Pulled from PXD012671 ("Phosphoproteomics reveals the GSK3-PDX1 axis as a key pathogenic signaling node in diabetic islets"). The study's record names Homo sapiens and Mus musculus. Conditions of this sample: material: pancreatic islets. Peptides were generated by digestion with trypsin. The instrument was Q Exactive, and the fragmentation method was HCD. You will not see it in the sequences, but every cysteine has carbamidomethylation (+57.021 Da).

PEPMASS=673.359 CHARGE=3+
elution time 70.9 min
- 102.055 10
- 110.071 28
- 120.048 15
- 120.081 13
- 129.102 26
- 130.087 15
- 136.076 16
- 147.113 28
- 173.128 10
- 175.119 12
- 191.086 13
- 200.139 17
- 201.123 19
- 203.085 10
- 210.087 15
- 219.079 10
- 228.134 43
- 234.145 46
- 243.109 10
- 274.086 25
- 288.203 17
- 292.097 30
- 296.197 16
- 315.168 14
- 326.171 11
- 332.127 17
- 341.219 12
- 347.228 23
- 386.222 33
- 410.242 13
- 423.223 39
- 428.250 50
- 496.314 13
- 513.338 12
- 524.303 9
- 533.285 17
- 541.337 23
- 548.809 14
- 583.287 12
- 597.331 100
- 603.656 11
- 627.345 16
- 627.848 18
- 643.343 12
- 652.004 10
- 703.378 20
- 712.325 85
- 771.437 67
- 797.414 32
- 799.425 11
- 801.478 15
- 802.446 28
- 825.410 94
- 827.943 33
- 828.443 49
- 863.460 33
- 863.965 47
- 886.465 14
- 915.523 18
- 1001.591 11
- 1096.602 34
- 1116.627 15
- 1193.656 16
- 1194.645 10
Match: RAPEEELPPLDPEEIRK
Match probability: 0.90
Elemental formula: C88H144N24O30
Monoisotopic mass: 2017.0480 Da
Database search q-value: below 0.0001
Protein: Ribonucleoprotein PTB-binding 1 (RAVER1, Q8IY67)
Measured neutral mass: 2017.055 Da
Matched peaks: 102.055 is Imm-E, 129.102 is y1-H2O, 130.087 is y1-NH3, 147.113 is y1, 200.139 is y3-NH3++, 326.171 is internal PLD, 386.222 is y6++, 423.223 is internal PPLD, 548.809 is y9++, 583.287 is b5, 597.331 is y10++, 712.325 is b6, 771.437 is y6, 797.414 is a7, 825.410 is b7, 886.465 is y7, 1096.602 is y9, 1193.656 is y10